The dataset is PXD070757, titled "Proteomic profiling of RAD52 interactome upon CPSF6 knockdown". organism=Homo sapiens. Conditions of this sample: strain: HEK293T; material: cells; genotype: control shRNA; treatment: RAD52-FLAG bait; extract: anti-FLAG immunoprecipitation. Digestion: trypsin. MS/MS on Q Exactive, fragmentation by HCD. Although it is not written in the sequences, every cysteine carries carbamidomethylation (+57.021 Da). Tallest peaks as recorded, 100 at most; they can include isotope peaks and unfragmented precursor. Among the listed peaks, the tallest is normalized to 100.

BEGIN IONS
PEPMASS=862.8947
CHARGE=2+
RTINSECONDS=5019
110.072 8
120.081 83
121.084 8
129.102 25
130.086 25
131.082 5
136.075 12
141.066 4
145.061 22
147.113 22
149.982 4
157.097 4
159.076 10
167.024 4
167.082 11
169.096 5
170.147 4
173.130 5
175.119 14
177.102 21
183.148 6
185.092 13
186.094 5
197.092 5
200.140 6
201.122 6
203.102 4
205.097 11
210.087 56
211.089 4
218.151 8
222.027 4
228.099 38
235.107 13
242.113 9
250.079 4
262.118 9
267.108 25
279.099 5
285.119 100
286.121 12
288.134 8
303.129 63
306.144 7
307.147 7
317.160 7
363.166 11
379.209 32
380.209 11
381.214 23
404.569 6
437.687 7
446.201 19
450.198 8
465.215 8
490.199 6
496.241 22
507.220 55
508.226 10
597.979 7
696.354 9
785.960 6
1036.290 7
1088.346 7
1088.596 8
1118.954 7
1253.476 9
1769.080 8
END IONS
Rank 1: (+43.01)-TTGFGMIYDSLDYAK, probability 0.90
Mods: carbamylation on the N-terminus | Molecular formula: C77H113N17O26S | Mass error: -0.9 ppm | Intensity explained: 66% | Protein match: Small ribosomal subunit protein eS24 (RPS24, P62847) | Protein's organism: Homo sapiens | Neutral mass: 1723.775 Da | Residues whose order the peaks leave open: T2-G3, M6-D9, S10-L11
Peak labels:
m/z 120.081: Imm-F
m/z 121.084: Imm-F isotope
m/z 129.102: y1-H2O
m/z 130.086: y1-NH3
m/z 131.082: internal TG-CO
m/z 136.075: Imm-Y
m/z 141.066: internal TG-H2O
m/z 145.061: b1
m/z 147.113: y1
m/z 159.076: internal TG
m/z 177.102: internal GF-CO
m/z 200.140: y2-H2O
m/z 201.122: y2-NH3
m/z 205.097: internal GF
m/z 218.151: y2
m/z 228.099: b2-H2O
m/z 235.107: internal YA
m/z 262.118: internal GFG
m/z 279.099: internal YD
m/z 285.119: b3-H2O
m/z 286.121: b3-H2O isotope
m/z 288.134: internal TGF-H2O
m/z 303.129: b3
m/z 306.144: internal TGF
m/z 363.166: internal TGFG
m/z 381.214: y3
m/z 450.198: b4
m/z 465.215: internal GMIY
m/z 496.241: y4
m/z 507.220: b5
m/z 508.226: b5 isotope
m/z 696.354: y6